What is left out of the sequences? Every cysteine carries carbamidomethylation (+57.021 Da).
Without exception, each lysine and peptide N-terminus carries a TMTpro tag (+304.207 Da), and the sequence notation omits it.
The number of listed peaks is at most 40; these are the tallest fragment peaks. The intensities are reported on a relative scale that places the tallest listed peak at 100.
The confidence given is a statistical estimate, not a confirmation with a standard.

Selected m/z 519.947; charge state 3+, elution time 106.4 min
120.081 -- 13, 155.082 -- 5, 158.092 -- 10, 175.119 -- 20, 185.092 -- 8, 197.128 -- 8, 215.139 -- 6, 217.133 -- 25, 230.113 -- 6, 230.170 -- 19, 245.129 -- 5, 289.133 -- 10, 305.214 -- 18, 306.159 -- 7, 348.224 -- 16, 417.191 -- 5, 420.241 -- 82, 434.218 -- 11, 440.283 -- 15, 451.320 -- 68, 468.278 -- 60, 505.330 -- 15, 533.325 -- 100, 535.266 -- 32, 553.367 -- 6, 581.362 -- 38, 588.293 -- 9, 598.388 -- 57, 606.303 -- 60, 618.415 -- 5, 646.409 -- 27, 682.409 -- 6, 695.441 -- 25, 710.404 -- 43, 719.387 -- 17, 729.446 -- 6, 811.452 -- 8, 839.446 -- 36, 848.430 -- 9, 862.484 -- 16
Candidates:
* YLEEIATQMR	confident, 99%
Bonds covered: 9 of 9; Protein match: ATP-dependent 6-phosphofructokinase, platelet type (PFKP, Q01813); Residues: 487-496; Taxon: Homo sapiens
Peak assignments: y1-NH3+ at 158.092, y1+ at 175.119, int. TQ at 230.113, y2-NH3+ at 289.133, intact tag at 305.214, y2+ at 306.159, y3-NH3+ at 417.191, y3+ at 434.218, a1+ at 440.283, b1+ at 468.278, y4+ at 535.266, a2+ at 553.367, b2+ at 581.362, y5-H2O+ at 588.293, y5+ at 606.303, a3+ at 682.409, b3+ at 710.404, y6+ at 719.387, a4+ at 811.452, b4+ at 839.446, y7+ at 848.430

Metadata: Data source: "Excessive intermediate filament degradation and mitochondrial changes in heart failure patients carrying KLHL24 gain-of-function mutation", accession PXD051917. Organism of origin: Homo sapiens. Proteins were subjected to digestion with trypsin. Recorded with HCD fragmentation (instrument: Orbitrap Exploris 480).